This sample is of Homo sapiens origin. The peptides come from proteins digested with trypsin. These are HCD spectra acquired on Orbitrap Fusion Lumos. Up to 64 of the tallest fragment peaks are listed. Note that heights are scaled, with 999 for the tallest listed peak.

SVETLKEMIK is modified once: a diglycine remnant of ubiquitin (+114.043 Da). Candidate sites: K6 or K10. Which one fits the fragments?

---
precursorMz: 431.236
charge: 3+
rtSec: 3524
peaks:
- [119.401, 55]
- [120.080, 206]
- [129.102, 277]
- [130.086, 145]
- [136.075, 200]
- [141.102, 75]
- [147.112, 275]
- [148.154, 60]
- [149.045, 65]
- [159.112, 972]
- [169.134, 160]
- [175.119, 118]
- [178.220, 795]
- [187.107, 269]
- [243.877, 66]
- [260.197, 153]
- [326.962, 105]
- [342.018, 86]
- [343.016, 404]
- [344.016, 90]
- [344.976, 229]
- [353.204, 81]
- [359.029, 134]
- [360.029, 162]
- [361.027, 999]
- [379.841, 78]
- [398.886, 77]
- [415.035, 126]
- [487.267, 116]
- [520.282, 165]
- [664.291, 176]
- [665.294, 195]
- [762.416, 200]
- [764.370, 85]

The assignment to K6 agrees with y1 at 147.112, y2 at 260.197 and y4 at 520.282, while the assignment to K10 does not. The modification is located at K6, i.e. SVETLK[+114.0429]EMIK.

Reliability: very strong
Identified fragments:
y1-H2O: 129.102
y1-NH3: 130.086
y1: 147.112
a2: 159.112
b2: 187.107
y2: 260.197
y4: 520.282
y5: 762.416